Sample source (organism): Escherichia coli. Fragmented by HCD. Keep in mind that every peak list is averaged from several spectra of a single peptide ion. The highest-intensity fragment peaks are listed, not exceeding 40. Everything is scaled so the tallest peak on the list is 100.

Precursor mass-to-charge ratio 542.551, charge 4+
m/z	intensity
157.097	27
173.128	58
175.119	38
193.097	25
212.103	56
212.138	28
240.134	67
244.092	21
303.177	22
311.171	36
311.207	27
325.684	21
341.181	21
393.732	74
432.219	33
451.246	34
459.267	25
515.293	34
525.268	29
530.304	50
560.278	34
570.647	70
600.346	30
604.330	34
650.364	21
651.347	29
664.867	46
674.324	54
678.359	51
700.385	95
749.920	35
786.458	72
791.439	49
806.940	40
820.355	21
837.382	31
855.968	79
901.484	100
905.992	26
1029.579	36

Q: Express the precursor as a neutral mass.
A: 2166.175 Da, which is the difference m/z − 1.00728 multiplied by 4.

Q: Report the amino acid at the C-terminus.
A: Arginine [R].

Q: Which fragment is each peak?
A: 157.097 [b2] | 175.119 [y1] | 212.103 [internal PN] | 240.134 [b3-18] | 311.171 [internal PNV] | 451.246 [y8^2+] | 459.267 [y4] | 515.293 [y9^2+] | 530.304 [y5] | 570.647 [y16^3+] | 600.346 [y11^2+] | 604.330 [y17^3+] | 651.347 [b7-18] | 664.867 [y12^2+] | 700.385 [y13^2+] | 749.920 [y14^2+] | 806.940 [y15^2+] | 901.484 [y8] | 905.992 [y17^2+] | 1029.579 [y9]

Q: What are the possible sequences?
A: VGTVTPNVAEAVKNAK(cm)AGQVR
Confidence: 0.99

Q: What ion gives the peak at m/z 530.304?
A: Peak m/z 530.304 -> y5: the last 5 residues (AGQVR), charge 1+.